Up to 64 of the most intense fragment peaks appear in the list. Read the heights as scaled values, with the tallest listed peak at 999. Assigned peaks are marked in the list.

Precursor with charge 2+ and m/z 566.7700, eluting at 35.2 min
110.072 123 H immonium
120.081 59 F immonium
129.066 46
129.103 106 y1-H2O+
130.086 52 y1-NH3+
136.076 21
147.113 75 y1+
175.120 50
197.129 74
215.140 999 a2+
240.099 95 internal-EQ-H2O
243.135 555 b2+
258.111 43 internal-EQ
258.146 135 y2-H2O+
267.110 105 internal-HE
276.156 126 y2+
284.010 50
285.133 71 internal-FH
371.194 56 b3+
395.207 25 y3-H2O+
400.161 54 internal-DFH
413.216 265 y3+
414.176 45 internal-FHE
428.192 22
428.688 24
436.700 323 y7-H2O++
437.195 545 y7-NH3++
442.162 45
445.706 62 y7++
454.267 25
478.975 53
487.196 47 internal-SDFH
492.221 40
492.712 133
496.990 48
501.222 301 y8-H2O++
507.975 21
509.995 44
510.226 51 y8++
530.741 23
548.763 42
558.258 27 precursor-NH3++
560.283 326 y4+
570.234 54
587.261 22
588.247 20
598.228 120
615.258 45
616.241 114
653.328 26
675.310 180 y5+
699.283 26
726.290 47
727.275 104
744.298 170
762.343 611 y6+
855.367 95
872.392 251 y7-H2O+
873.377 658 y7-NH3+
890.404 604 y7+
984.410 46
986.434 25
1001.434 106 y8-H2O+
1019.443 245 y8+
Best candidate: LEQSDFHEK
Est. probability: 0.99
Lower-ranked matches: none in contention
Mods: none
Chemical formula: C49H73N13O18
Theoretical neutral mass: 1131.5197 Da
Matched intensity: 81%
Cleavages seen: 8 of 8
From protein: Gamma-tubulin complex component 5 (TUBGCP5, Q96RT8)
Protein's organism: Homo sapiens
Measured neutral mass: 1131.525 Da

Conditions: Organism(s): Homo sapiens. Fragmentation was carried out by HCD.